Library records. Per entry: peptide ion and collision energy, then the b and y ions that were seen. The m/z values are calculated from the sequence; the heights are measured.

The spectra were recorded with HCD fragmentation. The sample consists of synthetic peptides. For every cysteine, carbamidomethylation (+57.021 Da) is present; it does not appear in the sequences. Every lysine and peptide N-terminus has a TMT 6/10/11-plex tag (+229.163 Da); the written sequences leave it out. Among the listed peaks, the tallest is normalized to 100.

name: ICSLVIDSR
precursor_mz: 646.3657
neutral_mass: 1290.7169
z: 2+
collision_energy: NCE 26
m_z: [175.119,262.151,343.254,377.178,503.285,590.317,703.401,789.446,802.469,915.553,949.477,1030.580,1117.612]
abundance: [6,100,7,1,2,1,6,1,9,5,8,81,3]
annotation: ["y1+","y2+","b1+","y3+","b2+","b3+","b4+","y7+","b5+","b6+","y8+","b7+","b8+"]

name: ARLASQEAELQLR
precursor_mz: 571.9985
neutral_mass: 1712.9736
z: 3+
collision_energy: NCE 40
m_z: [175.119,229.158,285.700,288.203,301.207,321.218,364.734,416.262,428.764,457.308,493.285,528.804,529.346,593.325,649.867,658.388,707.394,713.896,728.462,729.425,770.438,856.520,858.468,985.563,986.527,1056.600,1073.559,1144.596,1185.642,1257.680,1298.727]
abundance: [74,23,2,13,6,4,6,15,15,3,46,39,33,100,21,31,1,11,5,44,7,3,25,6,11,5,11,9,14,5,3]
annotation: ["y1+","b2++","b3++","y2+","b1+","b4++","b5++","y3+","b6++","b2+","b7++","b8++","y4+","b9++","b10++","y5+","y12++","b11++","b5+","y6+","b12++","b6+","y7+","b7+","y8+","b8+","y9+","y10+","b9+","y11+","b10+"]

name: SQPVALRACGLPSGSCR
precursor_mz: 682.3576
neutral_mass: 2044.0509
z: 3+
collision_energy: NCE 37
m_z: [175.119,317.202,332.148,335.150,422.182,445.261,479.203,491.306,526.824,542.314,566.235,606.840,610.785,635.350,641.382,663.288,691.892,702.845,712.419,752.380,776.372,783.935,800.906,812.446,825.503,833.393,855.962,864.935,935.977,993.424,1064.461]
abundance: [52,36,20,6,3,74,9,23,6,4,11,6,4,31,31,100,77,8,50,4,9,14,69,25,17,24,25,19,18,15,27]
annotation: ["y1+","b1+","y6++","y2+","y3+","b2+","y4+","b7++","b8++","b3+","y5+","b9++","y11++","b10++","b4+","y6+","b11++","y13++","b5+","y14++","y7+","b13++","y15++","b14++","b6+","y8+","b15++","y16++","b16++","y9+","y10+"]

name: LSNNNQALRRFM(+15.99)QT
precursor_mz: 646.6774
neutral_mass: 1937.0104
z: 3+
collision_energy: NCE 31
m_z: [120.066,248.124,343.254,395.159,430.286,519.779,544.329,583.809,620.852,658.372,698.329,698.902,772.415,798.389,845.954,900.474]
abundance: [33,33,92,8,33,8,67,8,50,100,17,25,58,25,8,17]
annotation: ["y1+","y2+","b1+","y3+","b2+","y8++","b3+","y9++","b9++","b4+","y5+","b10++","b5+","y13++","b12++","b6+"]

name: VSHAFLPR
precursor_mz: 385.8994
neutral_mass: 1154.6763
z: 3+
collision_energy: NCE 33
m_z: [175.119,272.172,277.168,312.687,329.239,370.714,385.256,414.230,416.271,532.324,553.330,603.361,624.367]
abundance: [18,33,100,24,18,3,18,1,46,34,9,24,2]
annotation: ["y1+","y2+","b3++","b4++","b1+","y6++","y3+","y7++","b2+","y4+","b3+","y5+","b4+"]

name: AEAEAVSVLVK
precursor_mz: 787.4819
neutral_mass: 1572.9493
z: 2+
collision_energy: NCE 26
m_z: [301.207,376.276,430.250,475.344,501.287,588.428,630.330,687.497,701.367,774.529,800.435,873.597,887.467,944.634,986.536,1073.677,1099.620,1144.714,1198.688,1273.756]
abundance: [24,100,44,48,24,63,47,25,52,75,78,36,33,49,29,22,56,31,49,19]
annotation: ["b1+","y1+","b2+","y2+","b3+","y3+","b4+","y4+","b5+","y5+","b6+","y6+","b7+","y7+","b8+","y8+","b9+","y9+","b10+","y10+"]

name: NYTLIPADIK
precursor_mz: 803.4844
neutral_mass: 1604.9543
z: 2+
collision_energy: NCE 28
m_z: [344.213,376.276,489.360,507.276,604.387,608.324,675.424,721.408,772.477,834.492,885.561,998.645,1002.582,1099.692,1117.609,1230.693,1262.756]
abundance: [16,19,76,17,5,17,2,37,100,75,13,5,1,5,19,2,3]
annotation: ["b1+","y1+","y2+","b2+","y3+","b3+","y4+","b4+","y5+","b5+","y6+","y7+","b7+","y8+","b8+","b9+","y9+"]

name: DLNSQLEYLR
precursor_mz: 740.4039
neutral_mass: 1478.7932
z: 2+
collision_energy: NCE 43
m_z: [175.119,288.203,345.197,451.266,458.281,572.324,580.309,659.356,693.393,787.415,821.452,900.499,908.484,1022.527,1029.541,1135.611,1192.605,1305.689]
abundance: [100,13,93,33,25,39,5,21,5,42,3,12,6,5,14,17,1,2]
annotation: ["y1+","y2+","b1+","y3+","b2+","b3+","y4+","b4+","y5+","b5+","y6+","b6+","y7+","y8+","b7+","y9+","b8+","b9+"]

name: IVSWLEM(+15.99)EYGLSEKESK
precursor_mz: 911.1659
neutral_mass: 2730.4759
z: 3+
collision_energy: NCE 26
m_z: [343.254,376.276,442.323,463.308,475.308,529.355,539.829,583.345,592.350,668.398,715.434,749.930,814.451,828.518,949.608,952.490,957.561,1009.032,1070.574,1078.651,1104.596,1135.095,1145.588,1165.683,1195.122,1233.639,1335.788]
abundance: [100,60,55,30,30,30,15,40,20,20,35,70,25,40,15,20,45,15,20,10,15,15,30,30,50,15,30]
annotation: ["b1+","y1+","b2+","y2+","y4++","b3+","y5++","y6++","y3+","y8++","b4+","y9++","y10++","b5+","y4+","y12++","b6+","y13++","b14++","y5+","b7+","b15++","y15++","y6+","y16++","b8+","y8+"]

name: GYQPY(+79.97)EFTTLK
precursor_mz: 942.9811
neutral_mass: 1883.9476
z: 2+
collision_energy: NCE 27
m_z: [287.192,376.276,450.255,489.360,578.314,590.407,654.328,691.455,838.524,967.566,1047.439,1194.507,1295.555,1307.649,1509.686]
abundance: [8,29,29,9,100,9,2,6,4,2,3,2,2,37,2]
annotation: ["b1+","y1+","b2+","y2+","b3+","y3+","y8++","y4+","y5+","y6+","b6+","b7+","b8+","y8+","b10+"]

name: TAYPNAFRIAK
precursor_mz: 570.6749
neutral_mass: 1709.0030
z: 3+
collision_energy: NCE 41
m_z: [331.218,358.753,376.276,402.255,432.287,447.313,467.805,524.827,560.397,565.318,573.353,575.814,632.356,654.885,667.875,690.404,716.498,847.451,863.566,934.604,994.520,1048.646,1145.699,1150.621,1308.763]
abundance: [20,2,38,49,3,51,4,1,37,100,24,13,2,15,3,13,1,15,1,1,6,3,22,3,3]
annotation: ["b1+","y4++","y1+","b2+","y5++","y2+","y6++","y7++","y3+","b3+","y8++","b8++","b9++","y9++","b10++","y10++","y4+","b6+","y5+","y6+","b7+","y7+","y8+","b8+","y9+"]

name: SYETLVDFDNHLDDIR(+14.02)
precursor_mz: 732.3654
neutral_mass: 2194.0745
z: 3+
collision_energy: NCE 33
m_z: [189.135,302.219,317.202,391.711,417.246,448.733,480.266,506.246,532.273,579.781,609.308,637.294,645.357,686.828,710.356,775.870,782.416,823.440,832.412,889.925,896.458,922.508,939.947,947.439,1011.485,1037.535,1158.554,1184.604,1273.581,1299.631,1372.649,1413.674]
abundance: [10,100,2,10,7,8,2,2,9,10,9,3,17,2,21,7,7,21,3,5,4,8,4,42,6,17,3,2,5,5,1,5]
annotation: ["y1+","y2+","b1+","y6++","y3+","y7++","b2+","y8++","y4+","y9++","b3+","y10++","y5+","y11++","b4+","b11++","y6+","b5+","b12++","b13++","y7+","b6+","y15++","b14++","y8+","b7+","y9+","b8+","y10+","b9+","y11+","b10+"]

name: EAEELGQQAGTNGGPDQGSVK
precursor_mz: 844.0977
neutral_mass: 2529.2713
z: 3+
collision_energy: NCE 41
m_z: [359.213,376.276,430.250,475.344,480.272,559.292,562.376,619.398,688.335,747.456,801.419,858.441,862.483,959.536,986.499,1016.557,1073.579,1114.558,1185.595,1187.622]
abundance: [20,63,14,26,3,42,21,58,100,17,48,29,6,15,26,4,8,10,4,4]
annotation: ["b1+","y1+","b2+","y2+","y7++","b3+","y3+","y4+","b4+","y5+","b5+","b6+","y6+","y7+","b7+","y8+","y9+","b8+","b9+","y10+"]

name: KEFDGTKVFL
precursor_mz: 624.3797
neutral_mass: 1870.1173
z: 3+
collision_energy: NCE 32
m_z: [279.170,294.218,358.739,432.273,489.787,518.297,568.821,735.497,747.450,796.984,836.544,893.566,978.566,1008.593,1155.661,1284.704]
abundance: [2,4,19,6,100,4,6,4,5,2,2,32,3,4,3,3]
annotation: ["y2+","b1++","b2++","b3++","b4++","b5++","b6++","y4+","b7++","b8++","y5+","y6+","b4+","y7+","y8+","y9+"]